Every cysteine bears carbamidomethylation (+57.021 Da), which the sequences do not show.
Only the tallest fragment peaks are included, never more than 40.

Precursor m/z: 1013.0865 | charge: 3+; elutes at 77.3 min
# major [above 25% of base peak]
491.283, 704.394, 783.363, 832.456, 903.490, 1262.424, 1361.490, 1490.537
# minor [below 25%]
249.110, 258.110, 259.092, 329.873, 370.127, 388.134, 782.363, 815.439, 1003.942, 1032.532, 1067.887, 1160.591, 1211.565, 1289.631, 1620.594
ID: EGDGEEEEEEEVEEEEQEAQGGVSGSLK
Est. probability: 0.90
Modified residues: none
Calculated monoisotopic mass: 3036.2327 Da
Bond coverage: 10 of 27
Source protein: Bromodomain and PHD finger-containing protein 3 (BRPF3, Q9ULD4)
Position in protein: 415-442
Taxon: Homo sapiens
Order not shown by the fragments: E1-E11, G21-V23, S24-K28
Annotation: 704.394 y8, 903.490 y10, 1361.490 b12, 491.283 y5, 832.456 y9, 1490.537 b13, 1262.424 b11, 1289.631 y13, 1032.532 y11, 259.092 internal-EE, 388.134 internal-EEE, 1160.591 y12, 258.110 internal-EQ, 370.127 internal-EEE-H2O

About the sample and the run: Sample: Homo sapiens. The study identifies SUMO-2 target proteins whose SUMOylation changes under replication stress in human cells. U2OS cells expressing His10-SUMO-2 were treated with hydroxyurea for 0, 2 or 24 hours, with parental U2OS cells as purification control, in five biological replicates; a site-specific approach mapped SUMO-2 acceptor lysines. Digestion enzyme: trypsin. Fragmentation | HCD.